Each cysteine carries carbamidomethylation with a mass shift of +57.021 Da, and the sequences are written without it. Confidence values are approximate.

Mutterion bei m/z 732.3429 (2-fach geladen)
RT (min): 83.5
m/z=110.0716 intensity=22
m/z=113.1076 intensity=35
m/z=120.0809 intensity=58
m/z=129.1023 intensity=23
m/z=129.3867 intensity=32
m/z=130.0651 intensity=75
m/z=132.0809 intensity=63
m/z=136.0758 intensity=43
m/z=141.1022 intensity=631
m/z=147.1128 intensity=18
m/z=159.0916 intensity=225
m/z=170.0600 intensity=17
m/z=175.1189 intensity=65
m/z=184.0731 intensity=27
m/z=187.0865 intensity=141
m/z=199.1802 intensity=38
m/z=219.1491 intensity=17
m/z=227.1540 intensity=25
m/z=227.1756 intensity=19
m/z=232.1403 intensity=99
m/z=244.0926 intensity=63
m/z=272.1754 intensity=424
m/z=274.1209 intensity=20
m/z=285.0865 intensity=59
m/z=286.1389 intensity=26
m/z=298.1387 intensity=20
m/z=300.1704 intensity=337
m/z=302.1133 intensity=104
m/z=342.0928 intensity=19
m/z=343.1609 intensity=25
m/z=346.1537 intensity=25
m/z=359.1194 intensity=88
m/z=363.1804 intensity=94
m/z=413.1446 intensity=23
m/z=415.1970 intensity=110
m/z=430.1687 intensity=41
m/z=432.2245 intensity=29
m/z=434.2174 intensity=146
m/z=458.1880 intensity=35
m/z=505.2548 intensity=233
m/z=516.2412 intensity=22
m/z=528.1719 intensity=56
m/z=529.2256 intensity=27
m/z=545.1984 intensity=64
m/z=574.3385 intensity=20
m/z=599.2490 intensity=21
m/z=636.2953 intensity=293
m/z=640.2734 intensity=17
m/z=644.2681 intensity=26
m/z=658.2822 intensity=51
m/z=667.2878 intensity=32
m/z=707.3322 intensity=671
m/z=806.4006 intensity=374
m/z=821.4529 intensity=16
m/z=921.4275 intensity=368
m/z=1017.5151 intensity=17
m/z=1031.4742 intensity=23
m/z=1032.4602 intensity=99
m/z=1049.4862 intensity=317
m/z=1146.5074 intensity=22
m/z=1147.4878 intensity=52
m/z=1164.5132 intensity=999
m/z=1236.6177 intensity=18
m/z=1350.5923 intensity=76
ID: IWDQDVAMAAMGR
Posterior probability: 0.99
Modified residues: none
Calculated mass: 1462.6697 Da
Matched intensity: 78%
Cleavages seen: 12 of 12
Taxon: Phaffia rhodozyma
Precursor neutral mass: 1462.671 Da
Residues whose order the peaks leave open: none
Fragment annotation:
m/z=110.0716 intensity=22 annotation=none
m/z=113.1076 intensity=35 annotation=none
m/z=120.0809 intensity=58 annotation=none
m/z=129.1023 intensity=23 annotation=none
m/z=129.3867 intensity=32 annotation=none
m/z=130.0651 intensity=75 annotation=none
m/z=132.0809 intensity=63 annotation=none
m/z=136.0758 intensity=43 annotation=none
m/z=141.1022 intensity=631 annotation=none
m/z=147.1128 intensity=18 annotation=none
m/z=159.0916 intensity=225 annotation=immonium W
m/z=170.0600 intensity=17 annotation=none
m/z=175.1189 intensity=65 annotation=y1
m/z=184.0731 intensity=27 annotation=none
m/z=187.0865 intensity=141 annotation=none
m/z=199.1802 intensity=38 annotation=none
m/z=219.1491 intensity=17 annotation=none
m/z=227.1540 intensity=25 annotation=none
m/z=227.1756 intensity=19 annotation=none
m/z=232.1403 intensity=99 annotation=y2
m/z=244.0926 intensity=63 annotation=internal DQ
m/z=272.1754 intensity=424 annotation=a2
m/z=274.1209 intensity=20 annotation=internal AMA
m/z=285.0865 intensity=59 annotation=none
m/z=286.1389 intensity=26 annotation=internal DVA
m/z=298.1387 intensity=20 annotation=none
m/z=300.1704 intensity=337 annotation=b2
m/z=302.1133 intensity=104 annotation=internal WD
m/z=342.0928 intensity=19 annotation=none
m/z=343.1609 intensity=25 annotation=internal QDV
m/z=346.1537 intensity=25 annotation=y3-NH3
m/z=359.1194 intensity=88 annotation=internal DQD
m/z=363.1804 intensity=94 annotation=y3
m/z=413.1446 intensity=23 annotation=none
m/z=415.1970 intensity=110 annotation=b3
m/z=430.1687 intensity=41 annotation=internal WDQ
m/z=432.2245 intensity=29 annotation=none
m/z=434.2174 intensity=146 annotation=y4
m/z=458.1880 intensity=35 annotation=internal DQDV
m/z=505.2548 intensity=233 annotation=y5
m/z=516.2412 intensity=22 annotation=y10-H2O^2
m/z=528.1719 intensity=56 annotation=none
m/z=529.2256 intensity=27 annotation=none
m/z=545.1984 intensity=64 annotation=internal WDQD
m/z=574.3385 intensity=20 annotation=none
m/z=599.2490 intensity=21 annotation=none
m/z=636.2953 intensity=293 annotation=y6
m/z=640.2734 intensity=17 annotation=b5-H2O
m/z=644.2681 intensity=26 annotation=none
m/z=658.2822 intensity=51 annotation=b5
m/z=667.2878 intensity=32 annotation=y12-NH3^2
m/z=707.3322 intensity=671 annotation=y7
m/z=806.4006 intensity=374 annotation=y8
m/z=821.4529 intensity=16 annotation=none
m/z=921.4275 intensity=368 annotation=y9
m/z=1017.5151 intensity=17 annotation=none
m/z=1031.4742 intensity=23 annotation=y10-H2O
m/z=1032.4602 intensity=99 annotation=y10-NH3
m/z=1049.4862 intensity=317 annotation=y10
m/z=1146.5074 intensity=22 annotation=y11-H2O
m/z=1147.4878 intensity=52 annotation=y11-NH3
m/z=1164.5132 intensity=999 annotation=y11
m/z=1236.6177 intensity=18 annotation=none
m/z=1350.5923 intensity=76 annotation=y12

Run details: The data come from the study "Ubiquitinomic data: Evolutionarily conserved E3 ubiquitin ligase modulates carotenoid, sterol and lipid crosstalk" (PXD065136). This one is from Phaffia rhodozyma. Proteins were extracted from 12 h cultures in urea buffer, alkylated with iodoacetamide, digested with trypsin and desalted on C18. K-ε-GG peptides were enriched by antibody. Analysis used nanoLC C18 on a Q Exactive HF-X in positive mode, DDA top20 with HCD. Experimental condition: strain: CBS 6938; genotype: wild type; material: cells; time: 12 h culture; extract: K-ε-GG ubiquitin remnant peptide enrichment. Proteolytic enzyme: trypsin. The instrument in this experiment was Q Exactive HF-X; ions were fragmented by HCD.